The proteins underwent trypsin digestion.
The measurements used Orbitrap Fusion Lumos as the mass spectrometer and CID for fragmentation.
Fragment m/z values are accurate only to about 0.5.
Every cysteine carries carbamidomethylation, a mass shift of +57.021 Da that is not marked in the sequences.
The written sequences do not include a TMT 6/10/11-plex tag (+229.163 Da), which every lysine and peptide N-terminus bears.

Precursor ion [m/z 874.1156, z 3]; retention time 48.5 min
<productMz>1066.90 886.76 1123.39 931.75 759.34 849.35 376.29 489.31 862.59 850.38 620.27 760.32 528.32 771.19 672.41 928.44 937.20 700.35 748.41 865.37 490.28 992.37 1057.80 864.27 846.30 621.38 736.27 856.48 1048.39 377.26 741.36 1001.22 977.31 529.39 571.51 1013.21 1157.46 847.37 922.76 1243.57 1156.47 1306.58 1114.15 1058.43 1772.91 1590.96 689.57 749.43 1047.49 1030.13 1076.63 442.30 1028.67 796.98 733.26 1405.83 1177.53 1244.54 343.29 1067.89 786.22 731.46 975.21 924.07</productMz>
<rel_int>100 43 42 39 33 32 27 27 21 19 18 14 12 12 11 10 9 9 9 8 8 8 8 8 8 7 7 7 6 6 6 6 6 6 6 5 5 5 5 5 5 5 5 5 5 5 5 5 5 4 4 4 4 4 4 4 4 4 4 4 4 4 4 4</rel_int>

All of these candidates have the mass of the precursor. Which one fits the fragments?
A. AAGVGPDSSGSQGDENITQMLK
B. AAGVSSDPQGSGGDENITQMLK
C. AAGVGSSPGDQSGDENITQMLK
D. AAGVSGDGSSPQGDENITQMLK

(C)
How many b and y ions match? 12 for A, 10 for B, 19 for C and 13 for D.

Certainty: confident
Explained peaks: 376.29 y1 | 489.31 y2 | 620.27 y3 | 748.41 y4 | 849.35 y5 | 1076.63 y7 | 796.98 y12²⁺ | 931.75 y15²⁺ | 975.21 y16²⁺ | 1047.49 y18²⁺ | 528.32 b4 | 672.41 b6 | 759.34 b7 | 856.48 b8 | 1156.47 b11 | 1243.57 b12 | 886.76 b17²⁺ | 937.20 b18²⁺ | 1066.90 b20²⁺ | 1123.39 b21²⁺ | 741.36 b7-H2O | 1114.15 b21-H2O²⁺ | 928.44 b18-H2O²⁺ or b18-NH3²⁺ | 992.37 b19-H2O²⁺ or b19-NH3²⁺ | 1057.80 b20-H2O²⁺ or b20-NH3²⁺ | 377.26 y1 iso1 | 490.28 y2 iso1 | 529.39 b4 iso1 | 621.38 y3 iso1 | 749.43 y4 iso1 | 760.32 b7 iso1 | 850.38 y5 iso1 | 1244.54 b12 iso1